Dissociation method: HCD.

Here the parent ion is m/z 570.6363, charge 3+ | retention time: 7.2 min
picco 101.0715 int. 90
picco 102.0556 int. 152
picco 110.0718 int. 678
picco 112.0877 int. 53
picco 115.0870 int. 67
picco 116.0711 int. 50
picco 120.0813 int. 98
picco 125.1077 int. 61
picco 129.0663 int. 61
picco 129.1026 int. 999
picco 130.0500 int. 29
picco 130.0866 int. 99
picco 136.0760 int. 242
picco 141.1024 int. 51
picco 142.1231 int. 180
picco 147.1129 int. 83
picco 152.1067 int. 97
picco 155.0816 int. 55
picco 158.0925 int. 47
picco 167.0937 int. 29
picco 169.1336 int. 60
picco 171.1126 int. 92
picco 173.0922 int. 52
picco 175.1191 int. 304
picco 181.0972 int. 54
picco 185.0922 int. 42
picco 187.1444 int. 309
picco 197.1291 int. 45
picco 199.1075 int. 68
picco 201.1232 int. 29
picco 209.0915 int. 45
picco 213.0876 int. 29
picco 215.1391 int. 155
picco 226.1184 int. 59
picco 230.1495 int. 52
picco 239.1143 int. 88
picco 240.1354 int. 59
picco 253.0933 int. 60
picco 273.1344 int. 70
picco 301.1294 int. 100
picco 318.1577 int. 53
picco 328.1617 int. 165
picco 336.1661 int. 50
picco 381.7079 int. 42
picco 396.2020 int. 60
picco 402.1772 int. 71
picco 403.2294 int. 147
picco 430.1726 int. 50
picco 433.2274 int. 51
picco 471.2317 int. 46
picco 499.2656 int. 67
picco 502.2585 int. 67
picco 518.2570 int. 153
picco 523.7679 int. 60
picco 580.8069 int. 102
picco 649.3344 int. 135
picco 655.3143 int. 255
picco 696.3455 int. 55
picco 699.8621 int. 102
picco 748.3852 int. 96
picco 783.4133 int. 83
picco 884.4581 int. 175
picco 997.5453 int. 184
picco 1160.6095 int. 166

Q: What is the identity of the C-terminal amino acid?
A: Residue: arginine (R).

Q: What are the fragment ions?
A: 102.0556 -> E immonium, 110.0718 -> H immonium, 112.0877 -> R-NH3 immonium, 136.0760 -> Y immonium, 158.0925 -> y1-NH3+, 171.1126 -> internal TP-CO, 175.1191 -> y1+, 181.0972 -> internal TP-H2O, 187.1444 -> a2+, 197.1291 -> b2-H2O+, 199.1075 -> internal TP, 215.1391 -> b2+, 230.1495 -> internal TK, 239.1143 -> internal TH, 253.0933 -> internal HD, 273.1344 -> internal HY-CO, 301.1294 -> internal HY, 318.1577 -> internal PTH-H2O, 328.1617 -> y5++, 336.1661 -> internal PTH, 402.1772 -> internal THY, 403.2294 -> y3+, 518.2570 -> y4+, 580.8069 -> y9++, 649.3344 -> y10++, 655.3143 -> y5+, 699.8621 -> y11++, 748.3852 -> y12++, 783.4133 -> y6+, 884.4581 -> y7+, 997.5453 -> y8+, 1160.6095 -> y9+

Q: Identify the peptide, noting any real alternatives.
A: LTPTHYLTKHDVER (99%)

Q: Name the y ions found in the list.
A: y1, y3, y4, y5, y6, y7, y8, y9, y10, y11 and y12.